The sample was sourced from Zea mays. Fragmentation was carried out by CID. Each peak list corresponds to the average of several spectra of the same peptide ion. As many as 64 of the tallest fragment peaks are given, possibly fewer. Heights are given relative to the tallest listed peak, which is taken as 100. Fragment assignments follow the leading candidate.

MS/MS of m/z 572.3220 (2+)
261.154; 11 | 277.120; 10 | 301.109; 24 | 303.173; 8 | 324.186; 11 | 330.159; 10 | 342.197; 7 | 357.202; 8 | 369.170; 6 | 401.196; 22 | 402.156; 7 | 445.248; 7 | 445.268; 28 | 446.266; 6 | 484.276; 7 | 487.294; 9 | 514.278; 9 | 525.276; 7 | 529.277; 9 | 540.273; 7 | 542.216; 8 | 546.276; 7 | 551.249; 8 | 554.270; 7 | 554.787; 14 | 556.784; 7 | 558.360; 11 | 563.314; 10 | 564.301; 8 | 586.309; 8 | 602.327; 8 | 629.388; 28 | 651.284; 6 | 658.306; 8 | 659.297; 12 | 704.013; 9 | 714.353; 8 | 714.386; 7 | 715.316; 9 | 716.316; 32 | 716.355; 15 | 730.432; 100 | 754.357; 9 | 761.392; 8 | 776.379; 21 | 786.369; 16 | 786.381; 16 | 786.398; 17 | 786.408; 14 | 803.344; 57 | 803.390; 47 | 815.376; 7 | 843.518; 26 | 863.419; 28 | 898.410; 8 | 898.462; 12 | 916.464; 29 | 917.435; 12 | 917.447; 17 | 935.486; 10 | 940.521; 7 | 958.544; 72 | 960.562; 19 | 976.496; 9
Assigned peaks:
ion	m/z
y2	261.15
b3	301.11
int. DIT	330.16
y3-NH3	357.20
int. DITA	401.20
y4	445.27
y4+i	446.27
y5	558.36
prec-H2O^2	563.31
y6	629.39
y7	730.43
y8	843.52
y9-H2O	940.52
y9	958.54
Best match: GQDITAIALNK (almost certain, 99%)
Modified residues: none
Formula: C49H86N14O17
Calculated mass: 1142.6295 Da
Explained intensity: 36%
Bond coverage: 7 of 10